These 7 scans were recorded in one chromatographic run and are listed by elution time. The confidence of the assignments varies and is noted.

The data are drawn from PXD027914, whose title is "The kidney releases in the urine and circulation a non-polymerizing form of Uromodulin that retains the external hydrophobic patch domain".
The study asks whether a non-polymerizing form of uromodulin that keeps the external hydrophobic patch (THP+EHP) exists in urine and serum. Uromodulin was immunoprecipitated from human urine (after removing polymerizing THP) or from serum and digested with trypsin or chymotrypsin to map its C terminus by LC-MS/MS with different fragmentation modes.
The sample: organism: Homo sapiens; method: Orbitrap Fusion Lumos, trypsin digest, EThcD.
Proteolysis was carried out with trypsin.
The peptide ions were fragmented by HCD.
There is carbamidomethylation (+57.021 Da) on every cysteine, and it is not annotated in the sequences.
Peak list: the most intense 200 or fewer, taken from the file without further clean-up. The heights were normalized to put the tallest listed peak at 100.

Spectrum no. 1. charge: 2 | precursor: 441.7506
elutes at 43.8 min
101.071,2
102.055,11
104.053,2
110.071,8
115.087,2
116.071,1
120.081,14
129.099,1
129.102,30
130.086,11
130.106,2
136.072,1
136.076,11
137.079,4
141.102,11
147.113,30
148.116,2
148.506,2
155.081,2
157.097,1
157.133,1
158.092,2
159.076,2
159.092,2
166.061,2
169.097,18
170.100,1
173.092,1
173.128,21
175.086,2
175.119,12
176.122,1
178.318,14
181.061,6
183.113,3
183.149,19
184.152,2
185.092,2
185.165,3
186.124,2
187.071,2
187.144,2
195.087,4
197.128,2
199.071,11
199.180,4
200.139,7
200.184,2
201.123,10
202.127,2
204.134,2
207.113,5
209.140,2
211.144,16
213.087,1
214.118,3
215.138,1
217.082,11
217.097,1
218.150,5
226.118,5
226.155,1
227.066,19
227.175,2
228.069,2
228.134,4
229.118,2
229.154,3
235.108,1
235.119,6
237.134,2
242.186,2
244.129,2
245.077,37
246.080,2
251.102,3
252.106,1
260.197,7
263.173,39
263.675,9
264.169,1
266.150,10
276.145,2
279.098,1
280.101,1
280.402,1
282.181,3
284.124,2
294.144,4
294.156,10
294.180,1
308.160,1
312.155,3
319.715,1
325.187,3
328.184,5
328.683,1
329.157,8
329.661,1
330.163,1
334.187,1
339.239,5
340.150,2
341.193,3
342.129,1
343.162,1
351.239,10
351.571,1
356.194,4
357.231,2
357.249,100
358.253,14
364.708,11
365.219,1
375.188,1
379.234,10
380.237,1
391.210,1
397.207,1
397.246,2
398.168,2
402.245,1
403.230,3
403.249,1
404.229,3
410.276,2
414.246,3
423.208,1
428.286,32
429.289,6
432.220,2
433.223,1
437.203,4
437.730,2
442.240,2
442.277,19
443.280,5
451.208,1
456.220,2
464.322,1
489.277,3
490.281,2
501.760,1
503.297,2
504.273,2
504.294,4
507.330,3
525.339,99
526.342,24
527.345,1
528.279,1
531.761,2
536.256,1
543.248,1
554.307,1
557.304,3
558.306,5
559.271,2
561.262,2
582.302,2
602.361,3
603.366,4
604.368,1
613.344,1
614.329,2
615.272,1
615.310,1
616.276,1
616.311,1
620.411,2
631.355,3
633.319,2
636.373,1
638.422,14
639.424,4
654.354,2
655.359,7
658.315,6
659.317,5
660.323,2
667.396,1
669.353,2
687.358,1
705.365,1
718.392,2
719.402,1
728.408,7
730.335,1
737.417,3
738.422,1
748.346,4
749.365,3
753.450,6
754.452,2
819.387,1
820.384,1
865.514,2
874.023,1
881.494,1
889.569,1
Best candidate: EDLPAPIK (very high, 99%)
Error: +0.9 ppm | Matched intensity: 58% | Bonds covered: 7 of 7 | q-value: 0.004 | Precursor neutral mass: 881.487 Da
Annotation:
357.249 y3
525.339 y5
263.173 y5 2+
245.077 b2
428.286 y4
129.102 y1-H2O
147.113 y1
526.342 y5 13C
227.066 b2-H2O
183.149 internal LP-CO
169.097 internal PA
211.144 internal LP
638.422 y6
358.253 y3 13C
217.082 a2
130.086 y1-NH3
102.055 a1
141.102 internal PA-CO
266.150 internal PAP
201.123 internal DL-CO
379.234 internal LPAP
263.675 y5 2+ 13C
260.197 y2
429.289 y4 13C
753.450 y7
339.239 y3-H2O
639.424 y6 13C
437.203 b4-H2O
282.181 internal LPA
229.118 internal DL
246.080 b2 13C
340.150 b3-H2O
410.276 y4-H2O
754.452 y7 13C
228.069 b2-H2O 13C
184.152 internal LP-CO 13C
242.186 y2-H2O
148.116 y1 13C
202.127 internal DL-CO 13C
130.106 y1-H2O 13C
397.207 internal DLPA
527.345 y5 13C2
380.237 internal LPAP 13C
319.715 y6 2+
170.100 internal PA 13C

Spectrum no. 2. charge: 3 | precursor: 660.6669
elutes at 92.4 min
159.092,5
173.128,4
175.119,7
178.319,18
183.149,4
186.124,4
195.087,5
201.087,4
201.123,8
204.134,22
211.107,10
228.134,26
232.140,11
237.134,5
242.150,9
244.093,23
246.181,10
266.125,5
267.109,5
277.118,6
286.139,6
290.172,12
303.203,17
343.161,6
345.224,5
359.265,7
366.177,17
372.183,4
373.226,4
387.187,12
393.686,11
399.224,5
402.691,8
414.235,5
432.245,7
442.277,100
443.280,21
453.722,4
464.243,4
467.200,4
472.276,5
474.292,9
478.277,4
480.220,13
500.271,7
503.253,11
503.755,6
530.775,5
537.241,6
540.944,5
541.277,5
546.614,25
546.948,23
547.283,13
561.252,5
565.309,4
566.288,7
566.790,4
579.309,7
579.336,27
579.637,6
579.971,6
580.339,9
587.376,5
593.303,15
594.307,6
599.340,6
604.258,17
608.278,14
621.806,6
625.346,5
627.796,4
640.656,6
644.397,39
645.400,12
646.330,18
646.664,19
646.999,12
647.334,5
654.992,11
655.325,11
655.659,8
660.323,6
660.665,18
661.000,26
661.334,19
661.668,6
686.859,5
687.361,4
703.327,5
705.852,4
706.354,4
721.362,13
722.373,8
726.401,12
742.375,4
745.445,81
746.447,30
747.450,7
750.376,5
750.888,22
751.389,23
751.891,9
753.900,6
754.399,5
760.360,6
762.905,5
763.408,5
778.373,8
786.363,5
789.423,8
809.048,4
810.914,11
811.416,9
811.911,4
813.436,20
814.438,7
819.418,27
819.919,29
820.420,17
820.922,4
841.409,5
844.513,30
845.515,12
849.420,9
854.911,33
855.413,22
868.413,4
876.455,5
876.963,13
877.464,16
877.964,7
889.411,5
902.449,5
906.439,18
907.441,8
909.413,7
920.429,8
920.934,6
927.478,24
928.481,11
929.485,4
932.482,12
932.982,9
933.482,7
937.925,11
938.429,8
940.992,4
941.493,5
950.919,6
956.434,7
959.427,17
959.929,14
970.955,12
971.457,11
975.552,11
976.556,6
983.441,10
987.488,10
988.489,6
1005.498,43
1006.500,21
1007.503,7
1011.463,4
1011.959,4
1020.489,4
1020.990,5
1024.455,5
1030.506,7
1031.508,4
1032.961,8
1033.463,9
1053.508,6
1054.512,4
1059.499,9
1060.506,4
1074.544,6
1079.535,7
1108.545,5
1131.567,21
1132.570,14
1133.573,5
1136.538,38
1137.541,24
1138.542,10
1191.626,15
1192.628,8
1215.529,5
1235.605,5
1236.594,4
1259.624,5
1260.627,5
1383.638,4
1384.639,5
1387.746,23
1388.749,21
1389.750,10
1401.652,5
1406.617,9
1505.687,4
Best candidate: (carb)-AEVHGALQGFNSFHPIGR (high, 85%)
Error: +1.4 ppm | Matched intensity: 38% | Bonds covered: 16 of 17 | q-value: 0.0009 | Precursor neutral mass: 1978.979 Da
Annotation:
442.277 y4
819.919 y15 2+ 13C
579.336 y5
819.418 y15 2+
661.000 precursor 3+ 13C
546.614 y15 3+
927.478 y8
546.948 y15 3+ 13C
751.389 y14 2+ 13C
244.093 b2
750.888 y14 2+
443.280 y4 13C
1131.567 y10
813.436 y7
661.334 precursor 3+ 13C2
906.439 b9
660.665 precursor 3+
366.177 internal EVH
820.420 y15 2+ 13C2
608.278 b6
1132.570 y10 13C
547.283 y15 3+ 13C2
721.362 b7
480.220 b4
726.401 y6
290.172 y5 2+
928.481 y8 13C
232.140 y2
654.992 precursor-NH3 3+
655.325 precursor-NH3 3+ 13C
580.339 y5 13C
849.420 b8
751.891 y14 2+ 13C2
242.150 internal GAL
907.441 b9 13C
655.659 precursor-NH3 3+ 13C2
814.438 y7 13C
566.288 y10 2+
175.119 y1
579.637 y16 3+
661.668 precursor 3+ 13C3
343.161 b3
537.241 b5
621.806 y11-NH3 2+
1053.508 b10
1074.544 y9
579.971 y16 3+ 13C
686.859 y12 2+
1259.624 y11
1133.573 y10 13C2
1260.627 y11 13C
1384.639 b13-NH3
266.125 internal HGA
889.411 b9-NH3
1401.652 b13
345.224 y3
464.243 y8 2+
742.375 y14-NH3 2+
453.722 b9 2+
1383.638 b13-H2O
627.796 b12 2+
929.485 y8 13C2
566.790 y10 2+ 13C
1054.512 b10 13C
687.361 y12 2+ 13C
820.922 y15 2+ 13C3

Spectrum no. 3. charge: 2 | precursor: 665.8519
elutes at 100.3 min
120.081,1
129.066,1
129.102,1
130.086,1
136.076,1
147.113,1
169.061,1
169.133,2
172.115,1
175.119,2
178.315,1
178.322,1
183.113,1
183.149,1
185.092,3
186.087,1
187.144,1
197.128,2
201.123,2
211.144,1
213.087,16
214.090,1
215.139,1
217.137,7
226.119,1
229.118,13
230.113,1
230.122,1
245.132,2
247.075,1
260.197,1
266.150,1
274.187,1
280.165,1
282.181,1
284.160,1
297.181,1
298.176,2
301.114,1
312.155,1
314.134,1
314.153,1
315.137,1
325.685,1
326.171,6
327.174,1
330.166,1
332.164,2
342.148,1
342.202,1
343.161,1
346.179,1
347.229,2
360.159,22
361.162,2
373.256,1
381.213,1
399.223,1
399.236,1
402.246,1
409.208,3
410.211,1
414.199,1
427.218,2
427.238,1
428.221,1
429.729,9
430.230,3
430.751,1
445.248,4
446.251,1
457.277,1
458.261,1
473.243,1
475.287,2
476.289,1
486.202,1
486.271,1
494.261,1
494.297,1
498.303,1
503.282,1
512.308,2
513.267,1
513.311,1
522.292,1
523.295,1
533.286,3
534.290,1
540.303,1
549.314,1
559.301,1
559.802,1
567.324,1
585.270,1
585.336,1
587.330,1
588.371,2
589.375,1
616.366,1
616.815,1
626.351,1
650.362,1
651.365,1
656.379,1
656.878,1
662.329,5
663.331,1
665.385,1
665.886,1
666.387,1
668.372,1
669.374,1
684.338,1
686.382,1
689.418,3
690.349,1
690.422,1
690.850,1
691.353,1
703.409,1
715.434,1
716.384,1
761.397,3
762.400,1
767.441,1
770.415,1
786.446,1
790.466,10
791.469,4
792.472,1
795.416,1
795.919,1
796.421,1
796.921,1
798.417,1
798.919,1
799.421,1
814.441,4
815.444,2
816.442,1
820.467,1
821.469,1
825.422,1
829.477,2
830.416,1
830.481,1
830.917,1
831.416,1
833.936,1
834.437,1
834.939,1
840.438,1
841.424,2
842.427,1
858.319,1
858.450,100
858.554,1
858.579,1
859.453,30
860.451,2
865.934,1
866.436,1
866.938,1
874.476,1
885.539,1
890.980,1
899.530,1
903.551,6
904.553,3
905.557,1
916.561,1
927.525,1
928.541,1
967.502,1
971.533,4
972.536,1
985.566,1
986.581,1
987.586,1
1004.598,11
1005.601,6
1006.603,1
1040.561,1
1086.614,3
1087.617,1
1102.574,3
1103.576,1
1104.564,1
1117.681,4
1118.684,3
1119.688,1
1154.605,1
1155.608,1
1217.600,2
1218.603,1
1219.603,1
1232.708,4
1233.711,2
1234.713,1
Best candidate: LDMIPVECVVR (high, 90%)
Error: +8.1 ppm | Matched intensity: 58% | Bonds covered: 10 of 10 | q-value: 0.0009 | Precursor neutral mass: 1329.689 Da
Annotation:
858.450 y7
859.453 y7 13C
360.159 b3
229.118 b2
429.729 y7 2+
217.137 internal MI-CO
326.171 internal PVE
662.329 y5
971.533 y8
445.248 a4
761.397 y6
430.230 y7 2+ 13C
533.286 y4
1102.574 y9
332.164 a3
175.119 y1
860.451 y7 13C2
201.123 a2
361.162 b3 13C
841.424 y7-NH3
245.132 internal MI
169.133 internal PV-CO
197.128 internal PV
1217.600 y10
342.148 b3-H2O
972.536 y8 13C
247.075 internal DM
473.243 b4
183.149 internal IP-CO
1103.576 y9 13C
1218.603 y10 13C
585.270 internal PVECV
327.174 internal PVE 13C
663.331 y5 13C
486.271 y8 2+
684.338 internal PVECVV
230.122 b2 13C
211.144 internal IP
762.400 y6 13C
486.202 internal PVEC
446.251 a4 13C
840.438 y7-H2O
842.427 y7-NH3 13C
534.290 y4 13C
274.187 y2
373.256 y3
1219.603 y10 13C2

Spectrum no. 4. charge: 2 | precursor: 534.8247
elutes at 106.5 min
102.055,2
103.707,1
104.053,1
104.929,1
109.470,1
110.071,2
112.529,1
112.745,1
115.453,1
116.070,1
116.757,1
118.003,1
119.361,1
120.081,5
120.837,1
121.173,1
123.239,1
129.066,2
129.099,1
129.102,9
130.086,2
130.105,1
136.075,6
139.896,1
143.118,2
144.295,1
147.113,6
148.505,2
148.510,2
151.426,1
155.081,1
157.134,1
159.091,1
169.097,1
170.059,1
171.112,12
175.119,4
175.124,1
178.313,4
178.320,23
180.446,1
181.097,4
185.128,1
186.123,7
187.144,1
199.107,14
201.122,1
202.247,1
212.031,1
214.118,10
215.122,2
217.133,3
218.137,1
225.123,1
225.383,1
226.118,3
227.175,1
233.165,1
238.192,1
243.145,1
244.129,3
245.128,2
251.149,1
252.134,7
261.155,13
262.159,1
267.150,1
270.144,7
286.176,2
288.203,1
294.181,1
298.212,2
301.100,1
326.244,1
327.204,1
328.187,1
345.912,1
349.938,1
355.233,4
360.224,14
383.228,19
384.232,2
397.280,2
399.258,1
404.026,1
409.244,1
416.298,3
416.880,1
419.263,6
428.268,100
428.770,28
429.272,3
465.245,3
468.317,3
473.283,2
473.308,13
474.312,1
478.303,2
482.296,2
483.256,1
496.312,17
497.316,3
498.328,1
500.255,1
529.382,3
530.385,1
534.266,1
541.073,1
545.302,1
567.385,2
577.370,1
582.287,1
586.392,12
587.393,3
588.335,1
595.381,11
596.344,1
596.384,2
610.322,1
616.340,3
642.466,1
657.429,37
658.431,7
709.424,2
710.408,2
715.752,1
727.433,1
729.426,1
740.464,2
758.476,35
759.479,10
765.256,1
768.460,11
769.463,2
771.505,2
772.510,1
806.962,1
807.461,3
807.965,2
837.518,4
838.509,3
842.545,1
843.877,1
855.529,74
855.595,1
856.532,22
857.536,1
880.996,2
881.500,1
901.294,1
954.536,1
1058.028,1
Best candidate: (carb)-GIPTALIVNK (high, 85%)
Error: +0.9 ppm | Matched intensity: 76% | Bonds covered: 8 of 9 | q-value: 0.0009 | Precursor neutral mass: 1067.635 Da
Annotation:
428.268 y8 2+
855.529 y8
657.429 y6
758.476 y7
428.770 y8 2+ 13C
856.532 y8 13C
383.228 internal IPTA
496.312 internal PTALI
360.224 y3
199.107 internal PT
261.155 y2
473.308 y4
171.112 internal PT-CO
586.392 y5
595.381 internal PTALIV
214.118 b2
759.479 y7 13C
129.102 y1-H2O
186.123 a2
270.144 internal PTA
252.134 internal PTA-H2O
658.431 y6 13C
419.263 y8-H2O 2+
147.113 y1
837.518 y8-H2O
181.097 internal PT-H2O
465.245 b5-H2O
244.129 y2-NH3
497.316 internal PTALI 13C
838.509 y8-NH3
587.393 y5 13C
429.272 y8 2+ 13C2
298.212 internal ALI
384.232 internal IPTA 13C
130.086 y1-NH3
596.384 internal PTALIV 13C
397.280 internal ALIV
709.424 b7
286.176 internal TAL
740.464 y7-H2O
215.122 b2 13C
227.175 internal LI
399.258 internal TALI
857.536 y8 13C2
243.145 y2-H2O
596.344 b6
326.244 internal LIV
262.159 y2 13C
483.256 b5
327.204 internal IVN
474.312 y4 13C
185.128 internal AL
130.105 y1-H2O 13C
157.134 internal AL-CO

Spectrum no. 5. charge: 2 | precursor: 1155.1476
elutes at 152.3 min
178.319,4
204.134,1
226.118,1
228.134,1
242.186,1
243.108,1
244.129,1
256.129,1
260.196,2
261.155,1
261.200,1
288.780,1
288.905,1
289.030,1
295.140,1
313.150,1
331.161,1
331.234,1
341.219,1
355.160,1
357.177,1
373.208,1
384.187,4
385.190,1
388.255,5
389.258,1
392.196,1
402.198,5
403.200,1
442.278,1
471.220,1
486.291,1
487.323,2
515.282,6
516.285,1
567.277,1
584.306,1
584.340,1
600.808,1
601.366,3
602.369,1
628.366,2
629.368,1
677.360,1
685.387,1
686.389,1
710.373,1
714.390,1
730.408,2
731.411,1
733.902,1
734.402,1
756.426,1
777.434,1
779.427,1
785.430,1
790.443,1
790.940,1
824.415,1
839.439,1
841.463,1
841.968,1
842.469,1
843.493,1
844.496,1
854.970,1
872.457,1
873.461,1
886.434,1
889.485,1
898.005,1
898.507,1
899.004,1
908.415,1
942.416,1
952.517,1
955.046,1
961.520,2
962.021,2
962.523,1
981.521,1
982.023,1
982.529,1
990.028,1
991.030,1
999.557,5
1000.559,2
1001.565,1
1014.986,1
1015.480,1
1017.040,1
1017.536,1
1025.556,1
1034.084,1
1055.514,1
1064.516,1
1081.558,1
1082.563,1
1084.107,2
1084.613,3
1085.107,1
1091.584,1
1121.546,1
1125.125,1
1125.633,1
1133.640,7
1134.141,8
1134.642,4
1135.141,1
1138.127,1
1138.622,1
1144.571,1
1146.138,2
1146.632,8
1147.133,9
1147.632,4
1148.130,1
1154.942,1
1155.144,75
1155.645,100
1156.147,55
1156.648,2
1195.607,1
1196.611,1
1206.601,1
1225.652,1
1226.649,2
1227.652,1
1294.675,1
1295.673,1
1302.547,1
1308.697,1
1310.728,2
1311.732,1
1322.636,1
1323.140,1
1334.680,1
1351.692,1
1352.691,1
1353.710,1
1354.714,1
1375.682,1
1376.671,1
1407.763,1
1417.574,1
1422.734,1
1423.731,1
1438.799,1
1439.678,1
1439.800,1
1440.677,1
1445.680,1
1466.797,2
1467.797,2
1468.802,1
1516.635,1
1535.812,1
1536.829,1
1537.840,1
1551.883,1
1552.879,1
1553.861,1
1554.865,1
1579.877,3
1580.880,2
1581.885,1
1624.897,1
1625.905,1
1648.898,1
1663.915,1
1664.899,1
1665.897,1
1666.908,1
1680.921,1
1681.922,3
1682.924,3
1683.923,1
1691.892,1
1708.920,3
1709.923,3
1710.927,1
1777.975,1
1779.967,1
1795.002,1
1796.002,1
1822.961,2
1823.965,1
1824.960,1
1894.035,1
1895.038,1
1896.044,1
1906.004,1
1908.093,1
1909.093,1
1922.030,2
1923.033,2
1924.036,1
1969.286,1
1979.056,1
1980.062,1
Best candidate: (carb)-VTSALIGASRPEQIIENVGALK (high, 85%)
Error: +2.4 ppm | Matched intensity: 88% | Bonds covered: 18 of 21 | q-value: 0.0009 | Precursor neutral mass: 2308.281 Da
Annotation:
1155.645 precursor 2+ 13C
1155.144 precursor 2+
1156.147 precursor 2+ 13C2
1147.133 precursor-NH3 2+ 13C
1146.632 precursor-NH3 2+
515.282 b5
388.255 y4
999.557 b10
402.198 b4
384.187 b4-H2O
1147.632 precursor-NH3 2+ 13C2
1579.877 b15
1709.923 b16 13C
1708.920 b16
1681.922 y16
1682.924 y16 13C
601.366 y6
1084.613 y21 2+ 13C
260.196 y2
1580.880 b15 13C
1156.648 precursor 2+ 13C3
962.021 b18 2+ 13C
1466.797 b14
1922.030 b18
730.408 y7
1923.033 b18 13C
628.366 b6
1467.797 b14 13C
1226.649 b12 13C
487.323 y5
1084.107 y21 2+
1822.961 b17
961.520 b18 2+
1000.559 b10 13C
1310.728 y12
1146.138 precursor-H2O 2+
1225.652 b12
1353.710 b13
1085.107 y21 2+ 13C2
1823.965 b17 13C
734.402 b14 2+ 13C
1311.732 y12 13C
1227.652 b12 13C2
331.234 y3
685.387 b7
1354.714 b13 13C
843.493 y8
733.902 b14 2+
313.150 b3-H2O
1795.002 y17
1894.035 a18
1553.861 y14
1664.899 y16-NH3
1980.062 b19 13C
516.285 b5 13C
1796.002 y17 13C
1438.799 a14
1536.829 y14-NH3
841.463 y16 2+
1924.036 b18 13C2
1979.056 b19
1581.885 b15 13C2
1665.897 y16-NH3 13C
389.258 y4 13C
1683.923 y16 13C2
898.005 y17 2+
602.369 y6 13C
731.411 y7 13C
331.161 b3
790.443 b15 2+
1148.130 precursor-NH3 2+ 13C3
629.368 b6 13C
1710.927 b16 13C2
1468.802 b14 13C2
584.340 y6-NH3
228.134 internal VGA
677.360 b13 2+
357.177 internal IEN
962.523 b18 2+ 13C2
981.521 b19-NH3 2+
1551.883 a15
1895.038 a18 13C
844.496 y8 13C
1554.865 y14 13C
756.426 b8
242.186 y2-H2O
244.129 b2
1777.975 y17-NH3
1552.879 a15 13C
385.190 b4-H2O 13C
1439.800 a14 13C
952.517 b18-H2O 2+
1624.897 y15
1909.093 y18 13C
841.968 y16 2+ 13C
1017.040 b20-NH3 2+
355.160 internal PEQ
403.200 b4 13C
1824.960 b17 13C2
1666.908 y16-NH3 13C2
982.529 b19-NH3 2+ 13C2
686.389 b7 13C
261.200 y2 13C
373.208 internal TSAL
1680.921 a16
842.469 y16 2+ 13C2
777.434 y14 2+
854.970 b16 2+
710.373 internal PEQIIE
1537.840 y14-NH3 13C
1001.565 b10 13C2
1908.093 y18
1691.892 b16-NH3
898.507 y17 2+ 13C
899.004 y17 2+ 13C2
889.485 y17-NH3 2+
1025.556 b20 2+
341.219 internal VGAL
226.118 b2-H2O
790.940 b15 2+ 13C
982.023 b19-NH3 2+ 13C
1017.536 b20-NH3 2+ 13C
1625.905 y15 13C
990.028 b19 2+
1896.044 a18 13C2
1663.915 y16-H2O

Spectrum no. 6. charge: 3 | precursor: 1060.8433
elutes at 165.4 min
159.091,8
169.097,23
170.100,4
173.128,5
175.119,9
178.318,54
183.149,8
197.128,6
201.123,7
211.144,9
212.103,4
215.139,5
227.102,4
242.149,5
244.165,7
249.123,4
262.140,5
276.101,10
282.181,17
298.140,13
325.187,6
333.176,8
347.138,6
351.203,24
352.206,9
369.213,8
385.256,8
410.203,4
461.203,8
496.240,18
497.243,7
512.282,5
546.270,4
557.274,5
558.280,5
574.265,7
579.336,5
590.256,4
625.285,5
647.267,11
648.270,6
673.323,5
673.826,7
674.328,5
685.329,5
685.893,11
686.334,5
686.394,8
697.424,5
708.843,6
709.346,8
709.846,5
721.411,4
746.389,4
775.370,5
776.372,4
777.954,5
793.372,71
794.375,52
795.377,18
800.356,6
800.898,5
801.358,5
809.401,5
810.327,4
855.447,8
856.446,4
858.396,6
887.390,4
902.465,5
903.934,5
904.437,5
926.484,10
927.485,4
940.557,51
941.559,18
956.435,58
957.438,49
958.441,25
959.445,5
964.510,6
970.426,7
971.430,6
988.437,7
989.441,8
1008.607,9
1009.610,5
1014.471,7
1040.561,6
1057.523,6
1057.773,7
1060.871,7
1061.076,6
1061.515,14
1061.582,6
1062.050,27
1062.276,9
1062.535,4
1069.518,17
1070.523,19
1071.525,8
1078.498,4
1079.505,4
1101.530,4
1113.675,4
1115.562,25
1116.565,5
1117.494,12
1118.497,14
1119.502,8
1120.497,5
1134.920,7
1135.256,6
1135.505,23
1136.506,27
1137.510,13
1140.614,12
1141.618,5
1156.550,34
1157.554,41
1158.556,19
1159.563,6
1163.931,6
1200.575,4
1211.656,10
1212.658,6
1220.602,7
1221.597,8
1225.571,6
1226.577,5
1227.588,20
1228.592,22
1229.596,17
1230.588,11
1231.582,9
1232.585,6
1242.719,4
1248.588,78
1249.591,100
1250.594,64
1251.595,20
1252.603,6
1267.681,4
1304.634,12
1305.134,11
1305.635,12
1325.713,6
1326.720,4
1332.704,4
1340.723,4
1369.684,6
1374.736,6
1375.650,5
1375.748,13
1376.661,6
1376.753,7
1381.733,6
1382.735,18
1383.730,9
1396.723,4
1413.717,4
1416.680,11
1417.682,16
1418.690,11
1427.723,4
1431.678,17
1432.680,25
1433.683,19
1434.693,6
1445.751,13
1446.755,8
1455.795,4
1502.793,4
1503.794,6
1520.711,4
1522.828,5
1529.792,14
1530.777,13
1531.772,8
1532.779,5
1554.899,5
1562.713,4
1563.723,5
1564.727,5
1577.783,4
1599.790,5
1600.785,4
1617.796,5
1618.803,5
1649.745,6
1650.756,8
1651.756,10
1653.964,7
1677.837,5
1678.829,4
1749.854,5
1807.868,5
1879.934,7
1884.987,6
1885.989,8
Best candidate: FTLDHADSTFLPALSMGFASIYPAEYADK isolated at M+2 (very high, 99%)
Matched intensity: 55% | Bonds covered: 21 of 28 | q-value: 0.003 | Precursor neutral mass: 3179.508 Da (M+2 peak)
Annotation:
1249.591 b11 13C
1248.588 b11
793.372 y7
1250.594 b11 13C2
956.435 y8
794.375 y7 13C
957.438 y8 13C
1157.554 y10 13C
1156.550 y10
1136.506 b10 13C
958.441 y8 13C2
1432.680 y13 13C
1135.505 b10
1228.592 y11 13C
1227.588 y11
1251.595 b11 13C3
1070.523 y9 13C
1158.556 y10 13C2
1433.683 y13 13C2
795.377 y7 13C2
496.240 y4
1069.518 y9
1431.678 y13
282.181 internal LPA
1229.596 y11 13C2
1417.682 b13 13C
1118.497 b10-H2O 13C
1137.510 b10 13C2
298.140 internal PAE
1117.494 b10-H2O
1418.690 b13 13C2
1416.680 b13
647.267 internal PAEYAD
276.101 internal SMG
1651.756 y15 13C2
989.441 b9 13C
461.203 internal YPAE
333.176 y3
369.213 internal PALS
709.346 b13 2+ 13C
1650.756 y15 13C
1221.597 a11 13C
1071.525 y9 13C2
1119.502 b10-H2O 13C2
673.826 b12 2+ 13C
1220.602 a11
970.426 b9-H2O
497.243 y4 13C
988.437 b9
1649.745 y15
1159.563 y10 13C3
800.356 b7
708.843 b13 2+
648.270 internal PAEYAD 13C
1434.693 y13 13C3
971.430 b9-H2O 13C
685.329 b6
1563.723 y14 13C
1564.727 y14 13C2
557.274 internal PALSMG
625.285 y5
673.323 b12 2+
801.358 b7 13C
709.846 b13 2+ 13C2
558.280 internal PALSMG 13C
959.445 y8 13C3
262.140 y2
674.328 b12 2+ 13C2
686.334 b6 13C
1120.497 b10-H2O 13C3
1562.713 y14
887.390 b8
249.123 b2

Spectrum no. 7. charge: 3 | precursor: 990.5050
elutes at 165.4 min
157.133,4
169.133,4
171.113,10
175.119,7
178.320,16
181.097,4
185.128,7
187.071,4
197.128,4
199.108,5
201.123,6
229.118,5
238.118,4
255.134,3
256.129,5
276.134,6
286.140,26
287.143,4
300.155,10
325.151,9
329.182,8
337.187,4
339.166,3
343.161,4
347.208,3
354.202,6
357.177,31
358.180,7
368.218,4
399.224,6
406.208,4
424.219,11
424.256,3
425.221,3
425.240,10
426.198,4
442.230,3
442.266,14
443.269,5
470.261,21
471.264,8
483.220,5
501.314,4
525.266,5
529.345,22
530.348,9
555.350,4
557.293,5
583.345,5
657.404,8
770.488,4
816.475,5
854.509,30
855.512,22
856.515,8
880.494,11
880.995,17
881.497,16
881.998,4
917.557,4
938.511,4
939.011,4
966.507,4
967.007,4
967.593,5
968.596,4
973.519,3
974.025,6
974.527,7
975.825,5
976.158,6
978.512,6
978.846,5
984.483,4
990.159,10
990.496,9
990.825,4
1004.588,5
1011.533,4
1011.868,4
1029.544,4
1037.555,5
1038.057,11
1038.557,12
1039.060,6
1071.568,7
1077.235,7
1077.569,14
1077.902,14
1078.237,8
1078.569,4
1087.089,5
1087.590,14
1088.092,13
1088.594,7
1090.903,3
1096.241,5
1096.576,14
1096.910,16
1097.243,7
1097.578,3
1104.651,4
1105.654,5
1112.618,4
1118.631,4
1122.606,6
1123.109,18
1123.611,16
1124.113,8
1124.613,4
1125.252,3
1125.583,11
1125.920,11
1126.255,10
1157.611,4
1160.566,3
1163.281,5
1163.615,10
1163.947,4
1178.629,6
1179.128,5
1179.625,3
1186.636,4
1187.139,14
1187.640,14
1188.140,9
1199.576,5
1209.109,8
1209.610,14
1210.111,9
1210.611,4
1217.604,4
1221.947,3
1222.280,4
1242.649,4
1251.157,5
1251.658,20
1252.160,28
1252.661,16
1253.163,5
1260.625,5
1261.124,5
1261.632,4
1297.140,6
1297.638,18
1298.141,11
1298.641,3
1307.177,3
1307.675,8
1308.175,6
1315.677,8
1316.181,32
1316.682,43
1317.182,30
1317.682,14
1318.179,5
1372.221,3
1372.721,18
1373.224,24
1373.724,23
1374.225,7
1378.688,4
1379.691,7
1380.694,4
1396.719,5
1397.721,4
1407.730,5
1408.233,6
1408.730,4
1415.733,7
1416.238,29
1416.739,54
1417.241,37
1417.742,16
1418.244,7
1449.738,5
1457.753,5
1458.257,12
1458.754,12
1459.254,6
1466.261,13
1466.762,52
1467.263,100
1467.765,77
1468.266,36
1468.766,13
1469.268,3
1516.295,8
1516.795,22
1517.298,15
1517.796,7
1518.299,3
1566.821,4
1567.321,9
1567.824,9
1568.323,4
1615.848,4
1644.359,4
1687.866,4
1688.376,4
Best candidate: VDREGPFQMQISALDYNSFLGVIGVGR isolated at M+1 (low, 60%)
Precursor neutral mass: 2968.493 Da (M+1 peak)
Annotation:
657.404 y7
175.119 y1
1379.691 y13-NH3
483.220 b4-NH3
1396.719 y13
1004.588 y10
1380.694 y13-NH3 13C
1011.533 y19-H2O 2+
770.488 y8
1118.631 y11
501.314 y5
1397.721 y13 13C
917.557 y9